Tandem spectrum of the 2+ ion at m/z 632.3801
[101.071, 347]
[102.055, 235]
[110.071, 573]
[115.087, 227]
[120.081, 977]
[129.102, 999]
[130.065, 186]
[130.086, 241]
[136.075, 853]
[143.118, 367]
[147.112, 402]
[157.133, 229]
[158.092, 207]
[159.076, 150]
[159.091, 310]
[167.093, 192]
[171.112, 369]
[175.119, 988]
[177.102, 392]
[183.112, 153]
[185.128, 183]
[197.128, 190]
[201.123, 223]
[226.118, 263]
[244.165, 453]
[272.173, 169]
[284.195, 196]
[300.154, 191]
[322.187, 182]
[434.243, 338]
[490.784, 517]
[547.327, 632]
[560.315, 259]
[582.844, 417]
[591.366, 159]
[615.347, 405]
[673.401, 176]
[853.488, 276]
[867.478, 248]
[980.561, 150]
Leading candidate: VALLH[Carbamidomethyl]LGSLGAR, 0.90
Modified residues: carbamidomethylation on H5; Chemical formula: C56H98N18O15; Mass error: -0.2 ppm; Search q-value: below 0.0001; Order taken from the database: G7-A11
Annotated peaks:
y1 175.119
y10++ 547.327
immonium H 110.071
y9++ 490.784
y11++ 582.844
b2 171.112
a2 143.118
y8++ 434.243
y6 560.315
y8 867.478
y1-NH3 158.092
b3 284.195
y7 673.401
b5 591.366
y9 980.561

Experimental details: The sample was prepared from Phaeodactylum tricornutum. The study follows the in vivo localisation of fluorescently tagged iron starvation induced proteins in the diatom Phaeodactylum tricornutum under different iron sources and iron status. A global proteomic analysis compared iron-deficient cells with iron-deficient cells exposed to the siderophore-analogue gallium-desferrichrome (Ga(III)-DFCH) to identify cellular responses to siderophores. Sample conditions: material: cells. Cleaved with trypsin. Data were collected on Q Exactive Plus.